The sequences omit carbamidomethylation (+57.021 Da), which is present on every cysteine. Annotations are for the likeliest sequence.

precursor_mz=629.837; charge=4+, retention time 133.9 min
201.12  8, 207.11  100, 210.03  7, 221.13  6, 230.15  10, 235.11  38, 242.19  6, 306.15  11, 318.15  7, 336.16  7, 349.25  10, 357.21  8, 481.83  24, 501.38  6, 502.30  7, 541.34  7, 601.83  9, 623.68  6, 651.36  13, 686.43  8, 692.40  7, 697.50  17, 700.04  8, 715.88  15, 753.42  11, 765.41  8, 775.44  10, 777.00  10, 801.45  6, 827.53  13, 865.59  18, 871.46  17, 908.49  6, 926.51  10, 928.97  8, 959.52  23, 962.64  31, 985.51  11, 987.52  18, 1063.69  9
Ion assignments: 207.11 -> a2+, 235.11 -> b2+, 959.52 -> y9+, 987.52 -> b9+, 871.46 -> y16++, 715.88 -> y13++, 651.36 -> y12++, 985.51 -> y18++, 306.15 -> b3+, 775.44 -> b7+, 601.83 -> y11++, 686.43 -> y6+, 928.97 -> y17++, 700.04 -> y19+++, 765.41 -> y14++, 357.21 -> y3-NH3+, 502.30 -> y4+, 242.19 -> y2-H2O+, 801.45 -> y7+
Putative IDs:
1. AYAIKIDPDVEVDKGTDALQNLK	99%
Explained intensity: 59% | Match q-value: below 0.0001

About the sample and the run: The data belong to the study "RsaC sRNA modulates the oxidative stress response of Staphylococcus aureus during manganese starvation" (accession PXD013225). The sample was taken from Staphylococcus aureus. Sample conditions: material: cytoplasmic proteins; method: label-free nanoLC-MS/MS. Protease used: trypsin.